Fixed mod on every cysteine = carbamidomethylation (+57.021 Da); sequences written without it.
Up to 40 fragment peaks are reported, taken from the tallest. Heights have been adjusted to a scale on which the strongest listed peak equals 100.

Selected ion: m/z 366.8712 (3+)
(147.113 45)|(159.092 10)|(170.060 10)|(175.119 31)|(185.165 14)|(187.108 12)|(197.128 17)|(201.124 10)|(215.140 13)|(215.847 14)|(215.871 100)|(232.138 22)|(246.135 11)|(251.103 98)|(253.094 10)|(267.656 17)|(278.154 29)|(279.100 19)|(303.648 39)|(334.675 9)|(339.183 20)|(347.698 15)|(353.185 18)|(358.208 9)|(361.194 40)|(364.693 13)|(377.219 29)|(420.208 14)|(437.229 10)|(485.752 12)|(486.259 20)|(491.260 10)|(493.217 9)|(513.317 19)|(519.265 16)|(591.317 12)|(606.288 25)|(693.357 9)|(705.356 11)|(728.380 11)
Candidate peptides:
#1 KIEHDVVMK: 0.99
Molecular formula: C48H83N13O14S
Measured neutral mass: 1097.592 Da
Order taken from the database: I2-E3, D5-V6
Fragment ions:
y1	147.11
b4-NH3²⁺	246.14
y2	278.15
b5-NH3²⁺	303.65
b6-NH3²⁺	353.19
parent-NH3³⁺	361.19
y6²⁺	364.69
y3	377.22
y7-H2O²⁺	420.21
y8²⁺	485.75
b4-NH3	491.26
y5	591.32
b5-NH3	606.29
b6-NH3	705.36
y6	728.38

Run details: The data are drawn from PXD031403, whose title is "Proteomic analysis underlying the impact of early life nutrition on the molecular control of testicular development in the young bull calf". The origin of the sample is Bos taurus. The sample: material: testes parenchyma. Protease used: trypsin. Recorded with HCD fragmentation (instrument: Q Exactive).